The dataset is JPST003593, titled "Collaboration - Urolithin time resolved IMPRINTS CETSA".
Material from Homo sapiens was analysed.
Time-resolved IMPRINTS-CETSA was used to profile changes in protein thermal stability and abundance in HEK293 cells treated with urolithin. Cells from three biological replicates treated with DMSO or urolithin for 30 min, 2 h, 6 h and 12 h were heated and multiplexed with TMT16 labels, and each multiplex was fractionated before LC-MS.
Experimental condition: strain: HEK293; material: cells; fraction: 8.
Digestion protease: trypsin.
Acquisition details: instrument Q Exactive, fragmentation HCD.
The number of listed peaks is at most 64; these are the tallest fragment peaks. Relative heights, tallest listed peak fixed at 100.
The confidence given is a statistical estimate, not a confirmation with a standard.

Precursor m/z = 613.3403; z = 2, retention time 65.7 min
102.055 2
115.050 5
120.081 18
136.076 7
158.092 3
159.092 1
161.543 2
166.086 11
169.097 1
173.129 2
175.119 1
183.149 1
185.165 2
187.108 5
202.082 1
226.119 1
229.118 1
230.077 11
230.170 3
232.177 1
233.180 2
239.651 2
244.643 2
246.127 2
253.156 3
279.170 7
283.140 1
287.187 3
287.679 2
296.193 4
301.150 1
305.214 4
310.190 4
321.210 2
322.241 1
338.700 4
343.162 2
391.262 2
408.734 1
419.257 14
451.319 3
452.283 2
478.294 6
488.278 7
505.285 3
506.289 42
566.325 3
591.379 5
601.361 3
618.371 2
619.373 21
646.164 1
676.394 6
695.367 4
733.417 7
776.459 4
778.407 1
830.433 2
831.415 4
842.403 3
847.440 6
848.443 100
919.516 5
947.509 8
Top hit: (+304.21)-NSLGGDVLF
Posterior probability: 99%
Alternatives: nothing close
Modified residues: a TMTpro tag on the N-terminus
Formula: C49[13C]7H89N11[15N]2O17
Monoisotopic mass: 1224.6675 Da
Error: -1.2 ppm
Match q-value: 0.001
Residues whose order the peaks leave open: none
Annotation: 848.44 is b6+, 506.29 is b2+, 619.37 is b3+, 120.08 is Imm-F, 419.26 is b1+, 230.08 is GGD internal, 166.09 is y1+, 947.51 is b7+, 733.42 is b5+, 279.17 is y2+, 488.28 is b2-H2O+, 676.39 is b4+, 478.29 is a2+, 591.38 is a3+, 115.05 is GG internal, 919.52 is a7+, 305.21 is intact tag, 831.42 is b6-NH3+, 601.36 is b3-H2O+, 830.43 is b6-H2O+, 343.16 is LGGD internal, 391.26 is a1+